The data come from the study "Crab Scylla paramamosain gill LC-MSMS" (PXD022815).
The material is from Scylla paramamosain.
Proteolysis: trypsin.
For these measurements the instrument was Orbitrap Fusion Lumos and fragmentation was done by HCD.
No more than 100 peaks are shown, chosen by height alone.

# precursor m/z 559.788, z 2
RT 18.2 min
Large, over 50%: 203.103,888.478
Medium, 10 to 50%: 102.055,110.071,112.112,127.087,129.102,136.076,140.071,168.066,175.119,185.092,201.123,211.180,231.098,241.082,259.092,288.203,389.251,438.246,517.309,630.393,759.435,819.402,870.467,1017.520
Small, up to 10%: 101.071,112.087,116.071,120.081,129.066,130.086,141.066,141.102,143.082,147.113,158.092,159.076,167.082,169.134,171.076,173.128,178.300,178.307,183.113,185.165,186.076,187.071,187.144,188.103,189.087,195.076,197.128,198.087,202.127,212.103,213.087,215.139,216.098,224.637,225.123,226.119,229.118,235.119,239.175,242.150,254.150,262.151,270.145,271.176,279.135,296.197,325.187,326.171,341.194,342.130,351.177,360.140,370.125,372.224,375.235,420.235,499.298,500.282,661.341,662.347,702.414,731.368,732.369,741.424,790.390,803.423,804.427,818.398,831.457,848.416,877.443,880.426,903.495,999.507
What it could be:
1. TEEEIQTLR: 0.99
Modified residues: none; Elemental formula: C46H79N13O19; Theoretical neutral mass: 1117.5615 Da; Matched intensity: 55%; Cleavages seen: 8 of 8; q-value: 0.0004; Protein: Tumor protein D54 (O3P69_015185, A0AAW0T2Y6); Residues the ladder does not order: none
Fragment annotation: 175.119 y1, 288.203 y2, 389.251 y3, 517.309 y4, 630.393 y5, 759.435 y6, 888.478 y7, 1017.520 y8, 231.098 b2, 360.140 b3, 158.092 y1-NH3, 271.176 y2-NH3, 372.224 y3-NH3, 499.298 y4-H2O, 500.282 y4-NH3, 741.424 y6-H2O, 870.467 y7-H2O, 999.507 y8-H2O, 213.087 b2-H2O, 342.130 b3-H2O, 203.103 a2, 187.144 internal TL-CO, 197.128 internal TL-H2O, 215.139 internal TL, 241.082 internal EE-H2O, 242.150 internal IQ, 259.092 internal EE, 101.071 imm(Q), 102.055 imm(E), 112.087 imm(R-NH3)